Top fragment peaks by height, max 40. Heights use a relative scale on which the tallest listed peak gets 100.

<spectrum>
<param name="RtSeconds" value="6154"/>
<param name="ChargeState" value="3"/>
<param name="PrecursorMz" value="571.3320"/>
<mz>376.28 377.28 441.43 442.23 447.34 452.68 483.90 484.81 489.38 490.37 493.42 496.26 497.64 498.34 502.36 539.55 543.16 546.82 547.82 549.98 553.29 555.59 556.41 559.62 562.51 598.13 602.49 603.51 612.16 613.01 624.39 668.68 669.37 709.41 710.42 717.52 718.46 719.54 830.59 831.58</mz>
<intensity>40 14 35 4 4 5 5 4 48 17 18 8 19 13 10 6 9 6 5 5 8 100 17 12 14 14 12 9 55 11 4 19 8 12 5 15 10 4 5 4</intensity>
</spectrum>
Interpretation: (tmt)-M(ox)IVHRLNVELSR
Confidence in the match: 0.95
Modified residues: a TMT 6/10/11-plex tag on the N-terminus and oxidation on M1
Monoisotopic mass: 1710.9766 Da
Intensity explained: 45%
Backbone bonds with an ion: 7 of 11
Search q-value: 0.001
Taxon: Mus musculus
Observed mass: 1710.974 Da
Order not fixed by the main ion series: H4-R5, V8-E9, L10-R12
Fragment assignments: 489.38 b6-H2O++ | 498.34 b6++ | 555.59 b7++ | 562.51 y9++ | 612.16 y10++ | 668.68 y11++ | 669.37 b9++ | 717.52 y6 | 830.59 y7

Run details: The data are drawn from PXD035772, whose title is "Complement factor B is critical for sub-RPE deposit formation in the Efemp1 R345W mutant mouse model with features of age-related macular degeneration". Sample from Mus musculus. Digestion was done with trypsin. Fragmentation: CID; instrument: Orbitrap Fusion Lumos. Fragments were measured at unit resolution, so match them within 0.5 m/z.